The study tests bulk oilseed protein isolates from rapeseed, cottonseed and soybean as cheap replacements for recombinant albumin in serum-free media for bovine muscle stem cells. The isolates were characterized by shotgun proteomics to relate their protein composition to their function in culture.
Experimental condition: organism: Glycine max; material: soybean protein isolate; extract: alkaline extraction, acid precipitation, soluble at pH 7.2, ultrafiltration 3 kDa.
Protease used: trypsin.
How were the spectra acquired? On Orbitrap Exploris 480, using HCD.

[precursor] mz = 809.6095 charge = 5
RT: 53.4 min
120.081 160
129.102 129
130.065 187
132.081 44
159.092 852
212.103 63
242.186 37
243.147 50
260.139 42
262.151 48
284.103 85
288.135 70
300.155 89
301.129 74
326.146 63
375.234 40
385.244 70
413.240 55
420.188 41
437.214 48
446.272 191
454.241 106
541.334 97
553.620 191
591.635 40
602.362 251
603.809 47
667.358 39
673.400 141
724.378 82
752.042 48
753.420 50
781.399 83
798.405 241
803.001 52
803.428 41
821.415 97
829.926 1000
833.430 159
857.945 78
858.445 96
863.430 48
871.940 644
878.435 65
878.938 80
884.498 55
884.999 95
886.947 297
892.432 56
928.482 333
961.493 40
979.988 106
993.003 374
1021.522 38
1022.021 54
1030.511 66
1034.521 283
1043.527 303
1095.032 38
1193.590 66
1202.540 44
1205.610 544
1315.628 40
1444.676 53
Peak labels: y(2) = 262.151, y(3) = 375.234, y(4) = 446.272, y(6) = 602.362, y(7) = 673.400, y(8) = 833.430, y(9) = 961.493, y(11) = 1205.610, y(12)++ = 667.358, y(13)++ = 724.378, y(14)++ = 781.399, y(15)++ = 829.926, y(15)+++ = 553.620, y(16)++ = 886.947, y(16)+++ = 591.635, y(17)++ = 979.988, y(18)++ = 1030.511, y(19)++ = 1095.032, b(3) = 300.155, b(4) = 413.240, b(5) = 541.334, b(7) = 753.420, b(15)++ = 798.405, b(16)++ = 871.940, b(17)++ = 928.482, b(18)++ = 993.003, b(19)++ = 1043.527, b(21)++ = 1193.590, y(15)-NH3++ = 821.415, y(16)-NH3++ = 878.435, b(16)-NH3++ = 863.430, b(19)-H2O++ = 1034.521, a(4) = 385.244, int(NP) = 212.103, int(LK) = 242.186, int(NK) = 243.147, int(TW-CO) = 260.139, int(TW) = 288.135, int(WN) = 301.129, int(NPN) = 326.146, int(PNNK) = 454.241, imm. F = 120.081, imm. W = 159.092, y(16)-NH3++ iso1 = 878.938
Match: LN(deam)ALKPDNRIESEGGFIETWNPNNKPFQC(cam)AGVALSR - 98%
PTMs: deamidation on N2 and carbamidomethylation on C29
Precursor mass error: +3.7 ppm
Matched intensity: 85%
Bonds covered: 22 of 35
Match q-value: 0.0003